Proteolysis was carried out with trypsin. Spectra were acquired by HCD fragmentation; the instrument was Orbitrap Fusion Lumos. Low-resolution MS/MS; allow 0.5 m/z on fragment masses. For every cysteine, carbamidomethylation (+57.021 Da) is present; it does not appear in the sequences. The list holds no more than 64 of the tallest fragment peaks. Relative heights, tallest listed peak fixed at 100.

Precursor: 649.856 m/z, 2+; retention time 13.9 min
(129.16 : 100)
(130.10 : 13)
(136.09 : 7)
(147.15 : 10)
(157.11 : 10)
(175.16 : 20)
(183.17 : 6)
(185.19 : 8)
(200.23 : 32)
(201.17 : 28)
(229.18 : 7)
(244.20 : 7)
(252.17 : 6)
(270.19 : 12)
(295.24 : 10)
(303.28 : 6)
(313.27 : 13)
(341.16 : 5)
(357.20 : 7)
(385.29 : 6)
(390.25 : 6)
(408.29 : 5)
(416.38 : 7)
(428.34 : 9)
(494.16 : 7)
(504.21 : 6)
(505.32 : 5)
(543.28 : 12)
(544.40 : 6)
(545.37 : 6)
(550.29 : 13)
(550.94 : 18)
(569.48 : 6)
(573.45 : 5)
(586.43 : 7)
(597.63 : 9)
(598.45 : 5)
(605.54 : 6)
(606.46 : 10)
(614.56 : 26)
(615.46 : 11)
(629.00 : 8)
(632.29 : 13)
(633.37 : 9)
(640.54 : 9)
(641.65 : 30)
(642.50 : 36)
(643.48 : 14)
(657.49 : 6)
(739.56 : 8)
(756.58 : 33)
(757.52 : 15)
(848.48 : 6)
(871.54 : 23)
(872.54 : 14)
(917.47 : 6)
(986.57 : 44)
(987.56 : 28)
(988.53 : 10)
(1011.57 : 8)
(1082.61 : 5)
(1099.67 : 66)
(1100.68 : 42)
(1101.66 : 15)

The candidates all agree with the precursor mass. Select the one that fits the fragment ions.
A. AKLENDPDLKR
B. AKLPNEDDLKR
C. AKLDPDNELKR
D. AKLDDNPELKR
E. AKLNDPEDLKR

Chosen: D (AKLDDNPELKR). Totals of matched b and y ions: 10 for A, 10 for B, 14 for C, 17 for D and 12 for E.

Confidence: 99%
Fragment matches:
* 1099.67 = y9
* 986.57 = y8
* 1100.68 = y9 13C
* 642.50 = y5
* 756.58 = y6
* 200.23 = b2
* 987.56 = y8 13C
* 614.56 = y10++
* 871.54 = y7
* 175.16 = y1
* 757.52 = y6 13C
* 643.48 = y5 13C
* 872.54 = y7 13C
* 550.29 = y9++
* 313.27 = b3
* 543.28 = b5
* 295.24 = b3-H2O
* 157.11 = y1-H2O
* 428.34 = b4
* 739.56 = y6-NH3
* 416.38 = y3
* 657.49 = b6
* 303.28 = y2
* 545.37 = y4
* 183.17 = b2-NH3
* 1082.61 = y9-NH3